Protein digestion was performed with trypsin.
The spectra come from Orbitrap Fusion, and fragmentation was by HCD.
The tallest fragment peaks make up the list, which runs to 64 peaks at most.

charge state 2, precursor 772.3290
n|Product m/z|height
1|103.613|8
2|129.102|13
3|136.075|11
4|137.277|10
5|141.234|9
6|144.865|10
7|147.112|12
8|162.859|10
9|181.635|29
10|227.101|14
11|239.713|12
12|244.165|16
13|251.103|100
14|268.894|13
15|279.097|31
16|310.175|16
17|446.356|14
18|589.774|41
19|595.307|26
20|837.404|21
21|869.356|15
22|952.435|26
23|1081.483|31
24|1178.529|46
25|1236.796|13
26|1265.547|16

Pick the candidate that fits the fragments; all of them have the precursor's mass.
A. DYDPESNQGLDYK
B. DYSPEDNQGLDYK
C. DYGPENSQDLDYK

B, i.e. DYSPEDNQGLDYK.

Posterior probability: 0.99
Labelled peaks: 129.10 (y1-H2O); 136.08 (Imm-Y); 147.11 (y1); 227.10 (PE internal); 251.10 (a2); 279.10 (b2); 310.18 (y2); 589.77 (y10 2+); 595.31 (y5); 837.40 (y7); 952.44 (y8); 1081.48 (y9); 1178.53 (y10); 1265.55 (y11)